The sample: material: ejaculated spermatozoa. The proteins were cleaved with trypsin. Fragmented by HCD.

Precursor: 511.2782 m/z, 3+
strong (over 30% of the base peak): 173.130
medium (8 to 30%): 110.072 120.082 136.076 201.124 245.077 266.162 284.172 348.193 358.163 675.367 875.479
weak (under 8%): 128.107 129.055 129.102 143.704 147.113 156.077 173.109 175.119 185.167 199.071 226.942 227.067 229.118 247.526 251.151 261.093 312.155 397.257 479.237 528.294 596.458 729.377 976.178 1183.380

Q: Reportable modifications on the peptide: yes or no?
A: No modifications to list.

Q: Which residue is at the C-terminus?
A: K = lysine.

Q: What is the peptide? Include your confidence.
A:
  SLEDLVSLFMIHK | 99%

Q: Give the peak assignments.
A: 147.113 (y1) | 284.172 (y2) | 397.257 (y3) | 528.294 (y4) | 675.367 (y5) | 875.479 (y7) | 201.124 (b2) | 129.102 (y1-H2O) | 266.162 (y2-H2O) | 312.155 (b3-H2O) | 173.130 (a2) | 227.067 (internal ED-H2O) | 229.118 (internal DL) | 245.077 (internal ED) | 251.151 (internal IH) | 348.193 (internal SLF) | 358.163 (internal LED) | 479.237 (internal SLFM) | 110.072 (imm H) | 120.082 (imm F)

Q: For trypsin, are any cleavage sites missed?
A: It has none.

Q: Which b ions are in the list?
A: b2.